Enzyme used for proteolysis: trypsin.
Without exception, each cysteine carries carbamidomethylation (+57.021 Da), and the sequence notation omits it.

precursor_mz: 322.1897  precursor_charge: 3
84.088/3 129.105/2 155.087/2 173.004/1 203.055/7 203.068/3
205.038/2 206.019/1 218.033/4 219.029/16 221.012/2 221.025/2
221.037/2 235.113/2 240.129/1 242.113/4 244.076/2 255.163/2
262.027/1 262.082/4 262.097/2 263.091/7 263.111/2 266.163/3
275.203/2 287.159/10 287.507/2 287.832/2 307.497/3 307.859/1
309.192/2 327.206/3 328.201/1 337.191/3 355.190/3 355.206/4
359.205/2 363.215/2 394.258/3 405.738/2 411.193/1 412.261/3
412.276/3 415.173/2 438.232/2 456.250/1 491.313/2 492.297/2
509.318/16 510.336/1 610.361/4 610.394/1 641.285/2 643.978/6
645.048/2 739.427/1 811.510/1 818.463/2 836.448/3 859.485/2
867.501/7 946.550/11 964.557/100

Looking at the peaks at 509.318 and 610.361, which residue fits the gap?
With a residue mass of 101.048, threonine (T) matches the gap of 101.043.

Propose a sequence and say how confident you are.
PGSITPHKK [0.99]

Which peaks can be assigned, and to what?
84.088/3 [?] 129.105/2 [?] 155.087/2 [?] 173.004/1 [?] 203.055/7 [?] 203.068/3 [?]
205.038/2 [?] 206.019/1 [?] 218.033/4 [?] 219.029/16 [?] 221.012/2 [?] 221.025/2 [?]
221.037/2 [?] 235.113/2 [?] 240.129/1 [?] 242.113/4 [b3] 244.076/2 [?] 255.163/2 [y4^2]
262.027/1 [?] 262.082/4 [?] 262.097/2 [?] 263.091/7 [?] 263.111/2 [?] 266.163/3 [?]
275.203/2 [y2] 287.159/10 [?] 287.507/2 [?] 287.832/2 [?] 307.497/3 [?] 307.859/1 [?]
309.192/2 [?] 327.206/3 [?] 328.201/1 [?] 337.191/3 [b4-H2O] 355.190/3 [?] 355.206/4 [?]
359.205/2 [?] 363.215/2 [?] 394.258/3 [y3-H2O] 405.738/2 [y7^2] 411.193/1 [?] 412.261/3 [y3]
412.276/3 [?] 415.173/2 [?] 438.232/2 [b5-H2O] 456.250/1 [b5] 491.313/2 [?] 492.297/2 [y4-NH3]
509.318/16 [y4] 510.336/1 [?] 610.361/4 [y5] 610.394/1 [?] 641.285/2 [?] 643.978/6 [?]
645.048/2 [?] 739.427/1 [?] 811.510/1 [?] 818.463/2 [b8] 836.448/3 [?] 859.485/2 [?]
867.501/7 [y8] 946.550/11 [?] 964.557/100 [p]

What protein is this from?
Elongation factor Tu (tuf, P56003, Helicobacter pylori), residues 301 to 309.